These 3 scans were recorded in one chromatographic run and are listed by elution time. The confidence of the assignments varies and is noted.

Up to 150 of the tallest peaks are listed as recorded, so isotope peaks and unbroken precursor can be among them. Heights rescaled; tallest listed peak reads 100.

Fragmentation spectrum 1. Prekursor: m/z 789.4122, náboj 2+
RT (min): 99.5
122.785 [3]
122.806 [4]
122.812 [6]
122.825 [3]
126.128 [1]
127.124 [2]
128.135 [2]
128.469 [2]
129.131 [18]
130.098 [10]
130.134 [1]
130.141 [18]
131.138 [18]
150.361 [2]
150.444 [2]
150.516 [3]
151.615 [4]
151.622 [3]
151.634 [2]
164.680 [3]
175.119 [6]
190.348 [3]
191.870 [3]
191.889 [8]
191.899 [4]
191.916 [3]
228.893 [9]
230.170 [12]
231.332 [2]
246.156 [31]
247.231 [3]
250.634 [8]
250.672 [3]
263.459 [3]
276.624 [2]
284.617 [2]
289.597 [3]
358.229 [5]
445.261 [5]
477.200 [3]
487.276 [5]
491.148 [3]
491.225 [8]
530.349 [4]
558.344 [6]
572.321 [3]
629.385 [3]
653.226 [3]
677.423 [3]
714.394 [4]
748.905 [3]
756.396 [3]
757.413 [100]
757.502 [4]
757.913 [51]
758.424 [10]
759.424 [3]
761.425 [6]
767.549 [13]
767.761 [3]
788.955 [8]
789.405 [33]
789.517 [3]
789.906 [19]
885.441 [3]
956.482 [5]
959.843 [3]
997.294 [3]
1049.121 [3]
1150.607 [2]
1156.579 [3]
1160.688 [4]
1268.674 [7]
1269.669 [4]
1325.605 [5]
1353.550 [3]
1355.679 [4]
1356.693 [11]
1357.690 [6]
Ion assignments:
y1 +R: 175.119
y2 +A: 246.156
b1 +[+229.1629]-Q: 358.229
b2 +S: 445.261
b3 +I: 558.344
b4 +A: 629.385
y7-64: 756.396
y8-64: 885.441
y9-64: 956.482
b10-64: 1268.674
a3: 530.349
prec-64^2+: 757.413
cleaved tag: 230.170
reporter: 126.128
reporter: 127.124
reporter: 128.135
reporter: 129.131
reporter: 130.134
reporter: 130.141
reporter: 131.138
prec-64^2+ 13C: 757.913
b10-64 13C: 1269.669
Sequence: [+229.1629]-QSIAEM[+15.9949]VNVDAR 70%

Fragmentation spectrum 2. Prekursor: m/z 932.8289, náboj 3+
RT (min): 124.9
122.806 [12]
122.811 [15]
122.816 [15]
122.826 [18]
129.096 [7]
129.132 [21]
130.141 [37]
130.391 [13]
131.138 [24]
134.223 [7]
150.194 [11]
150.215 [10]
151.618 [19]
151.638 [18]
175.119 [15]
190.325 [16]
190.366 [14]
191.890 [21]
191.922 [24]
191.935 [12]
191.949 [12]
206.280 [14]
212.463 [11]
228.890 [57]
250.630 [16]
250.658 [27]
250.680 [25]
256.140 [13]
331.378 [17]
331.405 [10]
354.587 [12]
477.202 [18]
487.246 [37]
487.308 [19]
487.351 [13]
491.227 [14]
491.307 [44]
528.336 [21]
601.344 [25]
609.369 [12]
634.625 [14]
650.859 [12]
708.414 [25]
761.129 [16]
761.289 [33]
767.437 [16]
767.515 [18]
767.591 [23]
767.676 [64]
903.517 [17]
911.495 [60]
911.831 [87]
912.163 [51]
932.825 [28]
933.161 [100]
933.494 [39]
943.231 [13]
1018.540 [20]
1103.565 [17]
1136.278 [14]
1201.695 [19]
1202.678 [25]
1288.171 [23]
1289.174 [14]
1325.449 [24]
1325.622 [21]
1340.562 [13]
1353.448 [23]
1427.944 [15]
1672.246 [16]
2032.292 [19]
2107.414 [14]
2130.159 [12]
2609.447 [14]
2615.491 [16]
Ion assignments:
y1 +R: 175.119
y8: 1201.695
y8^2+: 601.344
y10^2+ +LT: 708.414
b3 +[+229.1629]-QGL: 528.336
b6 +LFD: 903.517
b7 +D: 1018.540
prec-64^3+: 911.495
prec^3+: 932.825
reporter: 129.132
reporter: 130.141
reporter: 131.138
prec-64^3+ 13C: 911.831
prec-64^3+ 13C2: 912.163
Sequence: [+229.1629]-QGLLFDDM[+15.9949]TDLTPEQK[+229.1629]PFAR 65%

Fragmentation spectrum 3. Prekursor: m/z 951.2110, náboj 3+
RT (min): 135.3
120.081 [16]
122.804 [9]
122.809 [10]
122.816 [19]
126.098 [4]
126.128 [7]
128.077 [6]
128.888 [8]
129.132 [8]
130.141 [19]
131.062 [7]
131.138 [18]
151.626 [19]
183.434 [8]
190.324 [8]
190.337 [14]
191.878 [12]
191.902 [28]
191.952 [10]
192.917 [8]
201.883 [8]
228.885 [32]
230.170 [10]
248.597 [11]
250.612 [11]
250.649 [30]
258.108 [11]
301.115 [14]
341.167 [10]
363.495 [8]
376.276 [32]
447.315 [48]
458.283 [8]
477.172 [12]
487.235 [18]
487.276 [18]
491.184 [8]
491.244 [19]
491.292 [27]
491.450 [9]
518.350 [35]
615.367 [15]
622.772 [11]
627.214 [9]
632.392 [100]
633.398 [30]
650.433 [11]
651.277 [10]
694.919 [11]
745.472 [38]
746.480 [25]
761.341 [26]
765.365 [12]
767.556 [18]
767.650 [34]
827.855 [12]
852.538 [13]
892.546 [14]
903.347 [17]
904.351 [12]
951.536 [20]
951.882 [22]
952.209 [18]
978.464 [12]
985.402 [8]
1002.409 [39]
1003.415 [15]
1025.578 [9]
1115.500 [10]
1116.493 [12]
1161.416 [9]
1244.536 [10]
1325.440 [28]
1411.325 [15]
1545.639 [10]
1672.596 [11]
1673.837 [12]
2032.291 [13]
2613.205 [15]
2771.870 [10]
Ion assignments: no assignments
Sequence: none found

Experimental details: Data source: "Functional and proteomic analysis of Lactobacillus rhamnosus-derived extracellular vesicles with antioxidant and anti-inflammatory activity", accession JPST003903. Species: Lacticaseibacillus rhamnosus. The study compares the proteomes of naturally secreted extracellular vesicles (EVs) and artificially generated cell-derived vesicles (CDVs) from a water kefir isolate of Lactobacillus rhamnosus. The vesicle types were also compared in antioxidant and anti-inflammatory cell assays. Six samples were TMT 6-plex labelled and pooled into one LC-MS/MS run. Sample details: strain: BS-Pro-8 (KCTC 15876BP); material: bacterial vesicles (extracellular vesicles and cell-derived vesicles, pooled); method: TMT 6-plex, nano-LC C18, Orbitrap Exploris 480; tmt channels: extracellular vesicles and cell-derived vesicles. The sample was digested using trypsin. Precursors were fragmented using HCD.